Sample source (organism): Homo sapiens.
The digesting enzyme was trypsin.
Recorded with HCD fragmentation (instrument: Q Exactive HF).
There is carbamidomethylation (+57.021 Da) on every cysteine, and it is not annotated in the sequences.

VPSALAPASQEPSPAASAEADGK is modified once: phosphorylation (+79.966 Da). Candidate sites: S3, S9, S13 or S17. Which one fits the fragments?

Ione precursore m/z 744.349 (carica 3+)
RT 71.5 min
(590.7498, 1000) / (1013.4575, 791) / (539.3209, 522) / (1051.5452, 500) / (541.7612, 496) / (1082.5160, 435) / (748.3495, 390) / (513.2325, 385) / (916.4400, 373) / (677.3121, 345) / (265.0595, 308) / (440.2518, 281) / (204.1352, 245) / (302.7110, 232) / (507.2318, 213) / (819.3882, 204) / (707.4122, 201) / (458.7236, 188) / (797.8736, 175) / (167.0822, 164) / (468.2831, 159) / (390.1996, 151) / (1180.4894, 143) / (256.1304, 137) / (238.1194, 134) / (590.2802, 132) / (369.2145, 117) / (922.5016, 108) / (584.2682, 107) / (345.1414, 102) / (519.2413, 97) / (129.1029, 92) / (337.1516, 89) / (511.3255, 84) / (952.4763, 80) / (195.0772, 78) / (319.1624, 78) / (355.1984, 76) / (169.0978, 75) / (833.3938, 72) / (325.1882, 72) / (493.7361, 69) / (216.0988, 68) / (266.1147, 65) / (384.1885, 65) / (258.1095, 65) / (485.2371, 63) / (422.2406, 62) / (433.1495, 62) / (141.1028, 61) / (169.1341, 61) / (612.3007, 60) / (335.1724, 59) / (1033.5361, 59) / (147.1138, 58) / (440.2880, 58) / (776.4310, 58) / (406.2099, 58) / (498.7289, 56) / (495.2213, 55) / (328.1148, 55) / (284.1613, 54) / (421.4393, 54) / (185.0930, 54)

It is on S13, making the peptide VPSALAPASQEPS[Phospho]PAASAEADGK. On the basis of y12++ at 590.7498, b11 at 1051.5452 and y12 at 1180.4894, the site that fits is S13, not S9. The modification must be on S13, not on S17, to fit y7 at 677.3121, y8 at 748.3495 and y10 at 916.4400. The site that agrees with b6 at 539.3209, y12++ at 590.7498 and b11 at 1051.5452 is S13 and not S3.

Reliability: secure, 99%
Fragment matches: 147.11 (y1), 204.14 (y2), 319.16 (y3), 390.20 (y4), 519.24 (y5), 590.28 (y6), 677.31 (y7), 748.35 (y8), 819.39 (y9), 916.44 (y10), 458.72 (y10++), 1180.49 (y12), 590.75 (y12++), 284.16 (b3), 355.20 (b4), 468.28 (b5), 539.32 (b6), 707.41 (b8), 922.50 (b10), 1051.55 (b11), 129.10 (y1-H2O), 1082.52 (y12-H3PO4), 541.76 (y12-H3PO4++), 797.87 (y17-H3PO4++), 833.39 (y18-H3PO4++), 776.43 (b9-H2O), 1033.54 (b11-H2O), 169.13 (a2), 440.29 (a5), 511.33 (a6), 141.10 (int AP-CO), 167.08 (int PS-H2O), 169.10 (int AP), 185.09 (int PS), 216.10 (int SQ), 238.12 (int PSA-H2O), 256.13 (int PSA), 258.11 (int QE), 265.06 (int PS[Phospho]), 345.14 (int SQE), 369.21 (int PSAL), 384.19 (int PASQ), 433.15 (int PS[Phospho]PA), 440.25 (int PSALA), 513.23 (int PASQE)